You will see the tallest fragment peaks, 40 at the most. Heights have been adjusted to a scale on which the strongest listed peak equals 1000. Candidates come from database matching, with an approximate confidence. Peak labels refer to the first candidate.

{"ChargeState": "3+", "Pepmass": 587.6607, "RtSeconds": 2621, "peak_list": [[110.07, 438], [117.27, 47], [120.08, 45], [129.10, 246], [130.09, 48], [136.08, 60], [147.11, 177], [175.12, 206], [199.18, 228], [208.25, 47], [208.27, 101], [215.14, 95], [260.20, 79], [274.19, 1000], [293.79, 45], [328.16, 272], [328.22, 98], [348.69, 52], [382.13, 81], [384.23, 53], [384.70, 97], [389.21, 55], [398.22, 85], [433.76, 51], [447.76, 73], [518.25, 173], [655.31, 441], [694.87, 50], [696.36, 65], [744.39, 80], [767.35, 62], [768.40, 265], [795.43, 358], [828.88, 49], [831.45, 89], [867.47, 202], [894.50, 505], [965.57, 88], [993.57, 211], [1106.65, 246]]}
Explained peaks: 175.12 = y1 +R; 274.19 = y2 +V; 389.21 = y3 +D; 518.25 = y4 +E; 655.31 = y5 +H; 328.16 = y5²⁺; 768.40 = y6 +L; 384.70 = y6²⁺; 867.47 = y7 +V; 831.45 = y14²⁺; 795.43 = b7; 398.22 = b7²⁺; 894.50 = b8 +V; 447.76 = b8²⁺; 993.57 = b9 +V; 1106.65 = b10 +L; 744.39 = b13²⁺ +HED; 965.57 = a9; 382.13 = int HED; 696.36 = int PEREAL; 110.07 = immonium H
Possible peptides:
* VPEREALVVLHEDVR	0.99
Mods: none; Chemical formula: C77H129N23O24; Calculated mass: 1759.9581 Da; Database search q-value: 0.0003

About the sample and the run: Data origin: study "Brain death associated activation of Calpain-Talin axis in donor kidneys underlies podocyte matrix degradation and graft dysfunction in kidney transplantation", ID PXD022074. The sample derives from Homo sapiens. Conditions of this sample: run type: fraction series; material: kidney cortex biopsy, pooled; fraction: gel slice 12. The digestion used trypsin. The instrument was Q Exactive HF.